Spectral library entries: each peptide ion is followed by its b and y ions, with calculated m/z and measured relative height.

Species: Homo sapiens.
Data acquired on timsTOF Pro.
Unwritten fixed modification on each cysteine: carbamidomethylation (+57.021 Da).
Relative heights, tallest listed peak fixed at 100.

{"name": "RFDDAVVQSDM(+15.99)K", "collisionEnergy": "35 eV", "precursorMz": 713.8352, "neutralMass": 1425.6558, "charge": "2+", "ms2": [[294.148,55,"y2"],[409.175,12,"y3"],[419.204,33,"b3"],[496.207,60,"y4"],[534.231,59,"b4"],[605.268,49,"b5"],[624.266,66,"y5"],[704.336,30,"b6"],[723.334,80,"y6"],[803.405,56,"b7"],[893.440,44,"y8"],[931.463,51,"b8"],[1008.467,12,"y9"],[1018.495,12,"b9"],[1133.522,100,"b10"]]}

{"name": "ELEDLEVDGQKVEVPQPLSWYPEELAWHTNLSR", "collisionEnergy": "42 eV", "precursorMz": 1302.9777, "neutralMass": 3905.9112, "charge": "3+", "ms2": [[375.235,84,"y3"],[489.278,51,"y4"],[590.326,100,"y5"],[727.385,52,"y6"],[729.330,17,"b6"],[808.397,35,"y13^2+"],[828.399,67,"b7"],[913.464,51,"y7"],[943.425,55,"b8"],[944.952,41,"y15^2+"],[984.501,41,"y8"],[1162.577,83,"y19^2+"],[1256.600,59,"b11"],[1540.267,90,"y26^2+"]]}

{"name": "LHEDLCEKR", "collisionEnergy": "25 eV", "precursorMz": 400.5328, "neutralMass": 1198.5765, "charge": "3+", "ms2": [[303.214,40,"y2"],[380.193,38,"b3"],[432.257,95,"y3"],[495.220,33,"b4"],[543.753,100,"y8^2+"],[592.287,89,"y4"],[820.398,29,"y6"]]}

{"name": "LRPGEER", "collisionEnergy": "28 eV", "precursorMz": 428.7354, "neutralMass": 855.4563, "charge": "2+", "ms2": [[270.192,30,"b2"],[304.162,39,"y2"],[424.267,13,"b4"],[433.204,10,"y3"],[490.226,20,"y4"],[553.309,20,"b5"],[587.278,100,"y5"],[682.352,19,"b6"]]}